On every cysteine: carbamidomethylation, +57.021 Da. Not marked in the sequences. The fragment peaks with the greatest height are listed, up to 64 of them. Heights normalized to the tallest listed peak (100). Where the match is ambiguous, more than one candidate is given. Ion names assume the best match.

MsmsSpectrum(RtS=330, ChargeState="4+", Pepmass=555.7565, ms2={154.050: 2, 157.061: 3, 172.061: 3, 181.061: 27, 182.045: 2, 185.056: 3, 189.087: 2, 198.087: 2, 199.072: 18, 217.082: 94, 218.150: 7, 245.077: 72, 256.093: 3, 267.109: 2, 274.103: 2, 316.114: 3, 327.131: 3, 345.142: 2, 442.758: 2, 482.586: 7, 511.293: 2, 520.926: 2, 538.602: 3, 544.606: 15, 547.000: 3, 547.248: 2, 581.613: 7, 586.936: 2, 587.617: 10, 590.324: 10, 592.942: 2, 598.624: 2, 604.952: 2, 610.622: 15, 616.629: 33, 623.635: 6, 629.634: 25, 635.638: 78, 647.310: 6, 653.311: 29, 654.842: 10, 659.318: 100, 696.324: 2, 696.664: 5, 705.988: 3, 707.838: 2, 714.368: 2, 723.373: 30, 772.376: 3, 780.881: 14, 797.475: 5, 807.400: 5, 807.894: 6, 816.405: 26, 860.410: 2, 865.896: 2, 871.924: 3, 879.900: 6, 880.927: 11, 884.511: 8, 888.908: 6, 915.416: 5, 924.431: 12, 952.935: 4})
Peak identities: 218.15 y2, 797.48 y7, 884.51 y8, 442.76 y8^2, 511.29 y9^2, 590.32 y11^2, 654.84 y12^2, 723.37 y13^2, 482.59 y13^3, 780.88 y14^2, 520.93 y14^3, 816.41 y15^2, 544.61 y15^3, 880.93 y16^2, 587.62 y16^3, 616.63 y17^3, 635.64 y18^3, 659.32 y19^3, 245.08 b2, 316.11 b3, 714.37 y13-H2O^2, 772.38 y14-NH3^2, 807.40 y15-H2O^2, 807.89 y15-NH3^2, 871.92 y16-H2O^2, 217.08 a2, 189.09 internal ST, 256.09 internal GSE-H2O, 267.11 internal HE, 274.10 internal GSE, 345.14 internal EAGS
Putative peptide: DEAGSEADHEGTHSTKRGHAK
ID confidence: 99%
Molecular formula: C88H138N32O36 | Intensity explained: 73% | Protein match: Fibrinogen alpha chain (FGA, P02671) | Protein positions: 605-625 | Species: Homo sapiens | Measured neutral mass: 2218.997 Da | Order not fixed by the main ion series: D1-E2, G11-T12, T15-H19, A20-K21

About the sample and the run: The sample originates from Homo sapiens. Experimental condition: material: breast milk. The fragments were produced by HCD.